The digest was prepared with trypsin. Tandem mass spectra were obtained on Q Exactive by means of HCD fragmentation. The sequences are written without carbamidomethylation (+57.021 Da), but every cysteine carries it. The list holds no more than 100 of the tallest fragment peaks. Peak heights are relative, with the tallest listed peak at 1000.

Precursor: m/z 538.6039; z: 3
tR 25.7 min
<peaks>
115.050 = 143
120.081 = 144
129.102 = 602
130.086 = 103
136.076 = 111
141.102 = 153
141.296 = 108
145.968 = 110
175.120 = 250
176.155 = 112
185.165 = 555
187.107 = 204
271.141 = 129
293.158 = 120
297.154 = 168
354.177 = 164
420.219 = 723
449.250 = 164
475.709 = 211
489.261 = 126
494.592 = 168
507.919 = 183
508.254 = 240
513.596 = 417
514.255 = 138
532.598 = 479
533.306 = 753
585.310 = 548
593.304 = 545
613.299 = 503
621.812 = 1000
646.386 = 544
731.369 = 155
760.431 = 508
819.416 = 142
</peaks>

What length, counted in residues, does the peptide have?
Peptide length = 14 residues.

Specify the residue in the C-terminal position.
Arginine (R).

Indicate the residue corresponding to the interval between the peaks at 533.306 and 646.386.
The spacing of 113.080 matches leucine or isoleucine (L/I), whose residue mass is 113.084.

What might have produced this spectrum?
EK[GG]GSSNHNLLSASR (very high, 99%)

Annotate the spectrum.
- y1, 175.12
- b2-H2O, 354.18
- y4, 420.22
- y8++, 449.25
- b8-H2O++, 475.71
- precursor-H2O+++, 532.60
- y5, 533.31
- y11++, 593.30
- y12-NH3++, 613.30
- y12++, 621.81
- y6, 646.39
- y7, 760.43